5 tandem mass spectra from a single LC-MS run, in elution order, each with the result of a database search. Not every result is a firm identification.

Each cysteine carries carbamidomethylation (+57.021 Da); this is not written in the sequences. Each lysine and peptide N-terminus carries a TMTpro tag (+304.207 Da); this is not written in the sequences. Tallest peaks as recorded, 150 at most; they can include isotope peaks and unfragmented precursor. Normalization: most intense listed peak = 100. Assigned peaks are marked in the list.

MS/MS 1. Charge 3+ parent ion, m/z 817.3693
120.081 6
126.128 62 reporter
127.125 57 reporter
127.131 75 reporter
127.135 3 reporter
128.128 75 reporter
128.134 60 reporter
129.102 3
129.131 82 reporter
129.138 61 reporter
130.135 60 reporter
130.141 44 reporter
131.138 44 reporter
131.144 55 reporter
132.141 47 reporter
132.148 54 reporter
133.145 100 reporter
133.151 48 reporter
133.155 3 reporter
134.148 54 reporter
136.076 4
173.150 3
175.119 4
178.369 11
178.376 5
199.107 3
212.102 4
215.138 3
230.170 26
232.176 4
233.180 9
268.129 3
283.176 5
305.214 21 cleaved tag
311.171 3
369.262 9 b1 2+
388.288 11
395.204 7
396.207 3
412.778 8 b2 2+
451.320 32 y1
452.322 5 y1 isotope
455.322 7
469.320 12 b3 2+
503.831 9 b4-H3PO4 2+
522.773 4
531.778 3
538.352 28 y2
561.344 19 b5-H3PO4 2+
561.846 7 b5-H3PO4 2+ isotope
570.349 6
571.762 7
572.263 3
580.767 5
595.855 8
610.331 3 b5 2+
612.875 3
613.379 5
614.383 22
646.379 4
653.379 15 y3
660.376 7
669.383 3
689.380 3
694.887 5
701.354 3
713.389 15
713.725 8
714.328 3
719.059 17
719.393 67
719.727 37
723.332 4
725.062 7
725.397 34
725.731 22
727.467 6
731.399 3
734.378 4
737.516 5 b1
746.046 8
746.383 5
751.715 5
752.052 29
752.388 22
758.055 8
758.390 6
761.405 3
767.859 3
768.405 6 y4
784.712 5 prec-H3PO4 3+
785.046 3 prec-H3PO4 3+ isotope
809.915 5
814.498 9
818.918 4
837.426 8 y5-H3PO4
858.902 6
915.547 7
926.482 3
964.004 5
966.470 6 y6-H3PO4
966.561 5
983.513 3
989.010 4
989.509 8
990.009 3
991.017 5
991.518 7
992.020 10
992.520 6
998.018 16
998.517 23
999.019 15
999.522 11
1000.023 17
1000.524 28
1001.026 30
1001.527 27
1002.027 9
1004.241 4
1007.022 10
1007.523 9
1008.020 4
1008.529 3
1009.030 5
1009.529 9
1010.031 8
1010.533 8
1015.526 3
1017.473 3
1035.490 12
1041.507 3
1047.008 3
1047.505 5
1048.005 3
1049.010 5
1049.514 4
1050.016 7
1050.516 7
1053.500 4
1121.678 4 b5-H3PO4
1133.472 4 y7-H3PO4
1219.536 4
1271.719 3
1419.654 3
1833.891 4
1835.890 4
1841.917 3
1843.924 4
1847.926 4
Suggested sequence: KSLS[Phospho]DS[Phospho]ES[Phospho]DDSK
Probability: 99%
Runners-up: none
Formula: C74[13C]21H162N17[15N]6O44P3; Explained intensity: 56%; Taxon: Mus musculus

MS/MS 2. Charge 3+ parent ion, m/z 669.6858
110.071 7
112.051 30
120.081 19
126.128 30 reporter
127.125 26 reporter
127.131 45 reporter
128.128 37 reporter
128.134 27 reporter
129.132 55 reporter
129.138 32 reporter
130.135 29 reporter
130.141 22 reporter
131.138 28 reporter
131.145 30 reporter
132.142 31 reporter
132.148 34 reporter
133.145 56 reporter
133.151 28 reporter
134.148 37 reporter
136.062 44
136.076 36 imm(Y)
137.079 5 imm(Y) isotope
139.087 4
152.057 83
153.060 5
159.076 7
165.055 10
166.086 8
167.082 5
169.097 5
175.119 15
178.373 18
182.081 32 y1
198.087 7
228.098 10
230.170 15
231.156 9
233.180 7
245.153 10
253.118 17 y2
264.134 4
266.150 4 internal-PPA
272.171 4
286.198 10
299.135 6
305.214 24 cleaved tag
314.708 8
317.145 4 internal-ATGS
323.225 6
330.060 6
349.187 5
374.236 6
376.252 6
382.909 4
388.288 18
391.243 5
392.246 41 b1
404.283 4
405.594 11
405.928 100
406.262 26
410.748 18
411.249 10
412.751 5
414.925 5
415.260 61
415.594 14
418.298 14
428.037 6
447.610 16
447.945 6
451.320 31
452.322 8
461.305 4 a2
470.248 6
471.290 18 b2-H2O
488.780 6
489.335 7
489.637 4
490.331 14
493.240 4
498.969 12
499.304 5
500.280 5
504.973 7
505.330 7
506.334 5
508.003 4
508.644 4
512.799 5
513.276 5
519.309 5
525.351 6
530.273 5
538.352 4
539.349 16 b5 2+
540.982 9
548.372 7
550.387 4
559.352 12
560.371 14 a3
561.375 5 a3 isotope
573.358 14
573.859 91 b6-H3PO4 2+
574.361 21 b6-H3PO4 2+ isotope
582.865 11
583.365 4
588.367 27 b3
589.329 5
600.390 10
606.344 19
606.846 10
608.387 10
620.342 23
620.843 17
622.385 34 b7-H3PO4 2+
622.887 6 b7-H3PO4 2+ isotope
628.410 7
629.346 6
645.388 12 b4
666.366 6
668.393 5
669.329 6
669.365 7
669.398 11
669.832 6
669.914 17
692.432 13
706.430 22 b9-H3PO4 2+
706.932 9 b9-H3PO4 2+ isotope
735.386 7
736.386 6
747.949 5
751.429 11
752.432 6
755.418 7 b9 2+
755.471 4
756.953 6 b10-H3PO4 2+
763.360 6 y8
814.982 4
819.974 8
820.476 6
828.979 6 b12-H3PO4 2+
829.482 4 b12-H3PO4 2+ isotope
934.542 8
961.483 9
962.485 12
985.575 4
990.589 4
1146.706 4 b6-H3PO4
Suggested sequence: SPVGKS[Phospho]PPATGSAY
Probability: 99%
Runners-up: none
Formula: C74[13C]14H142N17[15N]4O29P; Explained intensity: 46%; Taxon: Mus musculus; Peptide ends: one end was not made by the enzyme

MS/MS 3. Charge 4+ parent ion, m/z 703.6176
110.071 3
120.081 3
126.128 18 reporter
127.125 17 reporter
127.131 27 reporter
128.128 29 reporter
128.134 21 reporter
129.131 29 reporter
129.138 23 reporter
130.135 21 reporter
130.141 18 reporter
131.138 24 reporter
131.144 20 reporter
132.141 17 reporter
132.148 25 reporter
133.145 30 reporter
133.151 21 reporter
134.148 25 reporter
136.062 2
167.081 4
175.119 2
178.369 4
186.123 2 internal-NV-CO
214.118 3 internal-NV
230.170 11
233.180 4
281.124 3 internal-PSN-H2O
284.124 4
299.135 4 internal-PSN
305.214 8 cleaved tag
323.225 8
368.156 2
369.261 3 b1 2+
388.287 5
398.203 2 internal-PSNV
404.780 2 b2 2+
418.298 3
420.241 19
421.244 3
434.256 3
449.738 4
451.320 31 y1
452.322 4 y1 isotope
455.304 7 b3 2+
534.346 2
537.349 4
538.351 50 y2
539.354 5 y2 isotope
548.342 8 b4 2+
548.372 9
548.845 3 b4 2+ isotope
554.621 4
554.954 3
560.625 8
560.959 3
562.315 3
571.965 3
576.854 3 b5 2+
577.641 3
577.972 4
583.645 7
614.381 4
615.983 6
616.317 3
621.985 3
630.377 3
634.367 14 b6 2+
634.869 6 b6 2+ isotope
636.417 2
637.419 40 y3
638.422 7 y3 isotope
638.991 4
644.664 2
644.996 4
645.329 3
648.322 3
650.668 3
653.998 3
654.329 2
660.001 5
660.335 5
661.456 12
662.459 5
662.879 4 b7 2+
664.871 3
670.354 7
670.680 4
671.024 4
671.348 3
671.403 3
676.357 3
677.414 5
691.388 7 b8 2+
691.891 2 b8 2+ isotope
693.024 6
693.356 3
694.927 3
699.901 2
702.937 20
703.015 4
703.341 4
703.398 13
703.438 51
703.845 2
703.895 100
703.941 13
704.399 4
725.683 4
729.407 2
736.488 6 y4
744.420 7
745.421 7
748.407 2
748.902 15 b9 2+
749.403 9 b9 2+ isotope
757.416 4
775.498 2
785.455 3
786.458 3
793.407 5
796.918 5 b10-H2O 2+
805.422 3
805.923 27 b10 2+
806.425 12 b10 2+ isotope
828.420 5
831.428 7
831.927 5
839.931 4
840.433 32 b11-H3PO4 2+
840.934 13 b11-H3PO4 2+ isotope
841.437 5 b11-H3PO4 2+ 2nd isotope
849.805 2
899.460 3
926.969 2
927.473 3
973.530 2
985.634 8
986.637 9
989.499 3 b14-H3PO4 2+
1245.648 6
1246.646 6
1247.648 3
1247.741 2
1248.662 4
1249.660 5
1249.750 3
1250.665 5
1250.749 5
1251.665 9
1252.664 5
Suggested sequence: KATWGDGGDNS[Phospho]PSNVVSK
Probability: 95%
Runners-up: none
Formula: C100[13C]21H195N26[15N]6O41P; Explained intensity: 54%; Taxon: Mus musculus; Peptide ends: one end was not made by the enzyme

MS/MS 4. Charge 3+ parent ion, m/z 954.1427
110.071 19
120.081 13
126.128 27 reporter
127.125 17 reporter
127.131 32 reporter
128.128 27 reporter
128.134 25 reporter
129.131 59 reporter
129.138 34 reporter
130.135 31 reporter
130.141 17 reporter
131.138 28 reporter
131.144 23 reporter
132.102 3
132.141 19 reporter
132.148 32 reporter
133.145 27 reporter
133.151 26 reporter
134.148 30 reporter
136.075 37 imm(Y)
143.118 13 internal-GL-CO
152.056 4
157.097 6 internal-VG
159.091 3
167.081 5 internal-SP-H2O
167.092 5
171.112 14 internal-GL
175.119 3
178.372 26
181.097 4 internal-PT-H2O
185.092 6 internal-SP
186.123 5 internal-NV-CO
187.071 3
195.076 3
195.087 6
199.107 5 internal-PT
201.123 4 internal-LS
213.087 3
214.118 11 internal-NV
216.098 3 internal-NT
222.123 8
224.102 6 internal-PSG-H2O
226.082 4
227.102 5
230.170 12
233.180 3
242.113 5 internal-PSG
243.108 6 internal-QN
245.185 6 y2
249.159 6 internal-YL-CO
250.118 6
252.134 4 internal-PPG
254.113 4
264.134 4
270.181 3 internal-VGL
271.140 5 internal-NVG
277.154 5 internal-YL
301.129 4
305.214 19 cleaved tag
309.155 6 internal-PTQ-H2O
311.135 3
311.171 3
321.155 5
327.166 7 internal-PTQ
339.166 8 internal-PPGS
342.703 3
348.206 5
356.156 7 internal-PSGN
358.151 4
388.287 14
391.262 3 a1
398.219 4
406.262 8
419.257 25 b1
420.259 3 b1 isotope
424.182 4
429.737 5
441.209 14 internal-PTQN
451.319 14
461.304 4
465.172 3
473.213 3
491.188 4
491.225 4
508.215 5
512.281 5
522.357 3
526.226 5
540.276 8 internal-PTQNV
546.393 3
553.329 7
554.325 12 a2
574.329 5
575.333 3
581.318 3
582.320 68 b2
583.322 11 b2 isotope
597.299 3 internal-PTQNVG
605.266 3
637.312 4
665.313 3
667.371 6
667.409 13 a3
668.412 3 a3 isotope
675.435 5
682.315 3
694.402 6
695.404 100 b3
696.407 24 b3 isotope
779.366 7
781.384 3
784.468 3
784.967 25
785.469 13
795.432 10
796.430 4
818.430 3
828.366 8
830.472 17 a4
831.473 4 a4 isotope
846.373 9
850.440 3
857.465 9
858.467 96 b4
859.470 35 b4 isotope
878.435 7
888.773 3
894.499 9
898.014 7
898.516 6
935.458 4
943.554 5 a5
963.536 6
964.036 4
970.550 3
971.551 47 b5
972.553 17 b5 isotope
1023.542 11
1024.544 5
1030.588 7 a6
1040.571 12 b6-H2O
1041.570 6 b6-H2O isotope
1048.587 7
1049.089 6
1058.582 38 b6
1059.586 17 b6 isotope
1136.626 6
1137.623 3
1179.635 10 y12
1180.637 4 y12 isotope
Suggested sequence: NYLYLSPSGNTS[Phospho]PPGSPTQNVGLL
Probability: 45%
Runners-up: NYLYLSPSGNTSPPGS[Phospho]PTQNVGLL - 20%; NYLYLSPS[Phospho]GNTSPPGSPTQNVGLL - 10%; NYLYLSPSGNT[Phospho]SPPGSPTQNVGLL - 5%
Same sequence; the site is what is uncertain.
Taxon: Mus musculus

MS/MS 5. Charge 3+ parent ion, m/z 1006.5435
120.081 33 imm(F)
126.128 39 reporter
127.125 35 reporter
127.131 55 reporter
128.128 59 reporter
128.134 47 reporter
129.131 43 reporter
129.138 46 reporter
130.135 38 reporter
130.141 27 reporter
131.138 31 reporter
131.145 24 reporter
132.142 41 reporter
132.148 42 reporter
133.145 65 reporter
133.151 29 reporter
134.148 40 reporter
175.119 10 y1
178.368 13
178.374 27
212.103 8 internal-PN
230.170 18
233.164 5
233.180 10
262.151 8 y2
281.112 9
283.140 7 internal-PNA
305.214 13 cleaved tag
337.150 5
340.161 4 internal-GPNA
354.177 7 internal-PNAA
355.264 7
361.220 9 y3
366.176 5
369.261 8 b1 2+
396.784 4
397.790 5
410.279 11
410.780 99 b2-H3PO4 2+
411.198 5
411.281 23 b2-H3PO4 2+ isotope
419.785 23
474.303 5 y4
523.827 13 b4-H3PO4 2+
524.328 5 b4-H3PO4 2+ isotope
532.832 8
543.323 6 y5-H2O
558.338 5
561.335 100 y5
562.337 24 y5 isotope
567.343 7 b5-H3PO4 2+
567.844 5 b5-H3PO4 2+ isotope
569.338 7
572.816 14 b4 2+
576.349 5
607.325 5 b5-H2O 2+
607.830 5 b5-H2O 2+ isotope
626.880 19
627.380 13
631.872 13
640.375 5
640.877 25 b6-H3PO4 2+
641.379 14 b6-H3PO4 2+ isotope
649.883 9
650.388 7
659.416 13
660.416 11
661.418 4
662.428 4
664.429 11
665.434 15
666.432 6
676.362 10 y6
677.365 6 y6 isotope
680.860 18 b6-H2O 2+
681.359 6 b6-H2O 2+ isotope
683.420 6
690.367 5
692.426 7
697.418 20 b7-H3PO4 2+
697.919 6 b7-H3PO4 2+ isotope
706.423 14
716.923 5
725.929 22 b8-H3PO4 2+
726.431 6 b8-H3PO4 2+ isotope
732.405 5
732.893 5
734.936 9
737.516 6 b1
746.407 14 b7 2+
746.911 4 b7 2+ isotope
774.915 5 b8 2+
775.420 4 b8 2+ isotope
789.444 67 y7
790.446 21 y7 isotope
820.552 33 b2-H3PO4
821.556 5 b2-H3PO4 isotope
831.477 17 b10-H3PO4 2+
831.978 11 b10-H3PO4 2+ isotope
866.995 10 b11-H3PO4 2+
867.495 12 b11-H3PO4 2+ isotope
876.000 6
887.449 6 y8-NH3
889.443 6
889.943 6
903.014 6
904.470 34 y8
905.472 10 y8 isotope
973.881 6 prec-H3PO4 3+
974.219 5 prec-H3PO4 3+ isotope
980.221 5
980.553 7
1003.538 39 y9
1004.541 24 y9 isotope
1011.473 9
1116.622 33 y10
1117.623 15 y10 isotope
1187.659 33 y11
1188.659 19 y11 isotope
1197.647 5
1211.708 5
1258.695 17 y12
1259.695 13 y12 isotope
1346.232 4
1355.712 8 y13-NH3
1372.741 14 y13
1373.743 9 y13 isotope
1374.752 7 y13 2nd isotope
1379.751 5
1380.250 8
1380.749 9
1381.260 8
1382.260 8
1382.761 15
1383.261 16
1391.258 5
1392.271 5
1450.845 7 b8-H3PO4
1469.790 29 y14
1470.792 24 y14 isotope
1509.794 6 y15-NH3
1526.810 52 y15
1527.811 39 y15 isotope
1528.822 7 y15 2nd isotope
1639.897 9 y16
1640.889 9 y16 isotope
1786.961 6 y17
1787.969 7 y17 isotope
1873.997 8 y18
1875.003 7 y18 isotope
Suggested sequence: KT[Phospho]PESFLGPNAALVDLDSLVSR
Probability: 99%
Runners-up: none
Formula: C119[13C]14H220N29[15N]4O43P; Explained intensity: 80%; Taxon: Mus musculus

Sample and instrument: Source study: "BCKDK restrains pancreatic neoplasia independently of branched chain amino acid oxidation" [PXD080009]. Organism: Mus musculus. Pancreas ground under liquid nitrogen, lysed with SDC, S-trap tryptic digestion, TMTpro 16-plex labelling, Fe-NTA phosphopeptide enrichment, nanoLC Orbitrap Fusion Lumos with FAIMS, DDA hrMS2. The sample: material: pancreas tissue; extract: phosphopeptide enrichment (Fe-NTA). Protein cleavage by trypsin. Spectra were acquired by HCD fragmentation; the instrument was Orbitrap Fusion Lumos.